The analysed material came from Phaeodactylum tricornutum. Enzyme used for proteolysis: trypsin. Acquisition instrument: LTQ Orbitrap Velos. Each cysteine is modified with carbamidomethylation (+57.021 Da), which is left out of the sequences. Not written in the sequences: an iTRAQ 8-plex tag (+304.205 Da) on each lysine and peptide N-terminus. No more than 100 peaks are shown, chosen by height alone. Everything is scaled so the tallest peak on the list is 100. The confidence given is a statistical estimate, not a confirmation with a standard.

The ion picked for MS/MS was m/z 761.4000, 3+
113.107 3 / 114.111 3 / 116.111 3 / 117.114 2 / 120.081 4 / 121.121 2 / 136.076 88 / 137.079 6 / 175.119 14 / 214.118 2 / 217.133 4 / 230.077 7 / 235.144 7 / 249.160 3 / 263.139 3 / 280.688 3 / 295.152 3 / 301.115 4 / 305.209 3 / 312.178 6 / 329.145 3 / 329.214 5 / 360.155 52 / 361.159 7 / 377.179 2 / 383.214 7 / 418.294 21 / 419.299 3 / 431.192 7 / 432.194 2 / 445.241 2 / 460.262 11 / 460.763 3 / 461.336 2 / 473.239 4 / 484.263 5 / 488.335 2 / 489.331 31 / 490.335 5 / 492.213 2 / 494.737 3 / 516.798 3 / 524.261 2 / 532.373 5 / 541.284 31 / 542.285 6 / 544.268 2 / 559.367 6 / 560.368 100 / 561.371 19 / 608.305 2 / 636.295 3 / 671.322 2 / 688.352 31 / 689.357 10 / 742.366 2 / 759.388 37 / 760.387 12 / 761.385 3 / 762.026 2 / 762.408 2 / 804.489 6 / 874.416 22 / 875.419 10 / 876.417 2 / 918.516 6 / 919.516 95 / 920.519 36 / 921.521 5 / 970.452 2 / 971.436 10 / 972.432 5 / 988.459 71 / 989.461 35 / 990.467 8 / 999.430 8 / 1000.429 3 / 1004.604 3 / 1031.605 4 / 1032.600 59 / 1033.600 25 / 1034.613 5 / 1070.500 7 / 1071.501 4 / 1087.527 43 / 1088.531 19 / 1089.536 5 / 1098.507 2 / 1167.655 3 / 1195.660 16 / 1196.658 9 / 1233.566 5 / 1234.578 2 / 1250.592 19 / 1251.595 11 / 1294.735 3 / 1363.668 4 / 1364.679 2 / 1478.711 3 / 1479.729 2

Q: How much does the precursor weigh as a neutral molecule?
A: Subtract 1.00728 from the m/z and multiply the result by 3: 2281.178 Da.

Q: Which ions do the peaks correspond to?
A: reporter ion = 113.107, reporter ion = 114.111, reporter ion = 116.111, reporter ion = 117.114, reporter ion = 121.121, imm(Y) = 136.076, imm(Y) iso1 = 137.079, y1 = 175.119, VN internal = 214.118, ND internal = 230.077, YV-CO internal = 235.144, YV internal = 263.139, y2-NH3 = 295.152, NDA internal = 301.115, y2 = 312.178, VND internal = 329.145, PFD internal = 360.155, PFD internal iso1 = 361.159, YVN internal = 377.179, y3 = 383.214, b1 = 418.294, b1 iso1 = 419.299, APFD internal = 431.192, APFD internal iso1 = 432.194, a2 = 461.336, PFDL internal = 473.239, y4 = 484.263, b2 = 489.331, b2 iso1 = 490.335, y9(2+) = 494.737, y5-NH3 = 524.261, a3 = 532.373, y5 = 541.284, y5 iso1 = 542.285, y10(2+) = 544.268, b3 = 560.368, b3 iso1 = 561.371, y6-NH3 = 671.322, y6 = 688.352, y6 iso1 = 689.357, y7-NH3 = 742.366, y7 = 759.388, y7 iso1 = 760.387, y7 iso2 = 761.385, b5 = 804.489, y8 = 874.416, y8 iso1 = 875.419, y8 iso2 = 876.417, b6 = 919.516, b6 iso1 = 920.519, b6 iso2 = 921.521, y9-H2O = 970.452, y9-NH3 = 971.436, y9-NH3 iso1 = 972.432, y9 = 988.459, y9 iso1 = 989.461, y9 iso2 = 990.467, a7 = 1004.604, b7 = 1032.600, b7 iso1 = 1033.600, y10-NH3 = 1070.500, y10-NH3 iso1 = 1071.501, y10 = 1087.527, y10 iso1 = 1088.531, y10 iso2 = 1089.536, b8 = 1195.660, b8 iso1 = 1196.658, y11-NH3 = 1233.566, y11-NH3 iso1 = 1234.578, y11 = 1250.592, y11 iso1 = 1251.595, b9 = 1294.735, y12 = 1363.668, y12 iso1 = 1364.679, y13 = 1478.711

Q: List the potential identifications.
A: LAAPFDLYVNDAFGTAHR, 0.99

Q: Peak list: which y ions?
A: y1, y2, y3, y4, y5, y6, y7, y8, y9, y10, y11, y12 and y13.

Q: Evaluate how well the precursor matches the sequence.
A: The m/z should be 761.4005 in theory, so the error is -0.7 ppm.

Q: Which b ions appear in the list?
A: b1, b2, b3, b5, b6, b7, b8 and b9.

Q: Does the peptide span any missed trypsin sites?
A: Missed sites: 0.